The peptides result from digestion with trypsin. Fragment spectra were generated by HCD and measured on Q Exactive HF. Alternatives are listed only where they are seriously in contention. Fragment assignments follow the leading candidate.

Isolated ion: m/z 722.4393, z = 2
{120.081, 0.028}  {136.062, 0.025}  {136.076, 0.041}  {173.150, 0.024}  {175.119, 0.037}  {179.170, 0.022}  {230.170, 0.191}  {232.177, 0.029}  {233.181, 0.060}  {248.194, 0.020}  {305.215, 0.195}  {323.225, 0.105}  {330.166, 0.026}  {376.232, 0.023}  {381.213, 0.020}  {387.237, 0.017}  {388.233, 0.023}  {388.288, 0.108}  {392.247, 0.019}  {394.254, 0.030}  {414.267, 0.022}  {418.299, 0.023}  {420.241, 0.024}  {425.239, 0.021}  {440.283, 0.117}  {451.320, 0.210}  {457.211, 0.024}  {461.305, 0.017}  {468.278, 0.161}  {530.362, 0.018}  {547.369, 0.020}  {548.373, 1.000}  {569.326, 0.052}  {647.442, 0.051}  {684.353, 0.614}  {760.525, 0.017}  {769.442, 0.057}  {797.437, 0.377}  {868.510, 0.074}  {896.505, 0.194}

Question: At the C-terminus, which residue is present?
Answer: Lysine, symbol K.

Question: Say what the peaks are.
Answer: y1+ +K[TMTpro] = 451.32 | y2+ +P = 548.37 | y3+ +V = 647.44 | y4+ +L = 760.53 | b1+ +[TMTpro]-Y = 468.28 | b2+ +T = 569.33 | b3+ +D = 684.35 | b4+ +L = 797.44 | b5+ +V = 896.51 | y2-H2O+ = 530.36 | a1+ = 440.28 | a4+ = 769.44 | a5+ = 868.51 | internal TDL = 330.17 | internal DLVP = 425.24 | Y immonium = 136.08 | whole tag = 305.22

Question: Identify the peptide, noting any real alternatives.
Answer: [TMTpro]-YTDLVPK[TMTpro]
Probability correct: 99%
Lower-ranked matches: none

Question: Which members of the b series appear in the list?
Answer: b1, b2, b3, b4 and b5.

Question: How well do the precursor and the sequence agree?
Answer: theoretical_mz=722.4388; error=+0.7 ppm.

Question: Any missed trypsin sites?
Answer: It has none.

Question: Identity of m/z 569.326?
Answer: You are looking at b2+ at m/z 569.326, which corresponds to the first 2 residues (YT), charge 1+.